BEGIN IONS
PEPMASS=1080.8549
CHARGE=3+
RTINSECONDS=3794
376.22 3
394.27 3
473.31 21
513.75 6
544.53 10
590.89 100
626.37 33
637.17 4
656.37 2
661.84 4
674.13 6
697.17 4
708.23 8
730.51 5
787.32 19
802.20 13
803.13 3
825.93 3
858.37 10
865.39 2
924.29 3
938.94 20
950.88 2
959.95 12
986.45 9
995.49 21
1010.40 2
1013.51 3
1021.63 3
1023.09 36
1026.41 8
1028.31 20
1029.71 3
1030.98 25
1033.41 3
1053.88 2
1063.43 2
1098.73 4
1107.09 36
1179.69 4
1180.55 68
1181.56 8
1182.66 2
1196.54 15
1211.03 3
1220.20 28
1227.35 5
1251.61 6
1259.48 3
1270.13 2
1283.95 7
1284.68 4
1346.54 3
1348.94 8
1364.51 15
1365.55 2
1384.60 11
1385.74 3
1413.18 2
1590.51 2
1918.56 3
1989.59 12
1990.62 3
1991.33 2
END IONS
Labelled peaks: {"590.89": "y11 2+", "1180.55": "y11", "1107.09": "y22 2+", "1023.09": "y20 2+", "626.37": "y12 2+", "1220.20": "y24 2+", "1030.98": "b21 2+", "995.49": "b20 2+", "473.31": "y2", "938.94": "y18 2+", "1028.31": "b10", "787.32": "y6", "1196.54": "b12", "1364.51": "b14", "802.20": "b8", "959.95": "b19 2+", "1384.60": "b30 2+", "858.37": "y7", "986.45": "b20-H2O 2+", "1181.56": "y11 13C", "1026.41": "y9", "1283.95": "y25 2+", "1251.61": "y12", "674.13": "b7", "513.75": "y9 2+", "661.84": "y13 2+", "1346.54": "b14-H2O", "1211.03": "y24-H2O 2+", "376.22": "y1", "924.29": "b18 2+", "394.27": "y6 2+", "825.93": "y16 2+", "803.13": "b8 13C", "950.88": "b19-H2O 2+", "1413.18": "y27 2+", "1590.51": "b16", "1010.40": "b10-H2O", "1365.55": "b14 13C"}
Proposed peptide: SEGAAEEQPEPAPAPEQEAAAPGPAAGGEAPK[TMT6plex] 0.99
Modified residues: a TMT 6/10/11-plex tag on K32
Formula: C135[13C]4H215N36[15N]O52
Explained intensity: 85%
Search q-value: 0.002
Taxon: Mus musculus
Neutral mass: 3239.543 Da
Order taken from the database: S1-A5, P9-E10, P11-A12, P13-A14, P15-E16, Q17-E18, P22-G23, P24-A25, G27-A30

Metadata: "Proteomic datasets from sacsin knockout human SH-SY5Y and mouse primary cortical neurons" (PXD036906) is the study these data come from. Origin (species): Mus musculus. Digested with trypsin. Fragmentation type: CID. Fragments were measured at unit resolution, so match them within 0.5 m/z.